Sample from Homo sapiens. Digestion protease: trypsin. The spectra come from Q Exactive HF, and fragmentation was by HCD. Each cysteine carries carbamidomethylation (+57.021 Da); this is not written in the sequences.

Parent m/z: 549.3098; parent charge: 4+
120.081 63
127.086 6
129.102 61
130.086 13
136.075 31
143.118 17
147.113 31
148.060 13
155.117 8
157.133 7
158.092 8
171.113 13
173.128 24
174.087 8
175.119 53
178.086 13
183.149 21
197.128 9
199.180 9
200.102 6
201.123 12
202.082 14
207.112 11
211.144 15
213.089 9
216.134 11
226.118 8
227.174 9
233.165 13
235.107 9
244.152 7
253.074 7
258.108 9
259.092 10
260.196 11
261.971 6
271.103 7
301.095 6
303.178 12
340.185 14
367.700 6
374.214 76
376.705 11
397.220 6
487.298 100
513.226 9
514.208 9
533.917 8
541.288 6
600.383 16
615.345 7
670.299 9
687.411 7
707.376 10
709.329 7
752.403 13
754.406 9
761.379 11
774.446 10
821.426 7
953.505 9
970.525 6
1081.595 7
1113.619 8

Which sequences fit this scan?
#1 NSSKPTPQLKPIESSILAQR	99%

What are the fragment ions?
158.09 -> y1-NH3, 174.09 -> a2, 175.12 -> y1, 200.10 -> b4-H2O++, 202.08 -> b2, 244.15 -> y4++, 271.10 -> b3-H2O, 303.18 -> y2, 340.19 -> int PIE, 374.21 -> y3, 487.30 -> y4, 600.38 -> y5, 687.41 -> y6, 754.41 -> b14++, 774.45 -> y7, 953.51 -> b9, 1081.60 -> b10, 1113.62 -> y10

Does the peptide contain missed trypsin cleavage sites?
No missed cleavages.

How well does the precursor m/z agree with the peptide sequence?
The expected m/z is 549.3102, making the error -0.7 ppm.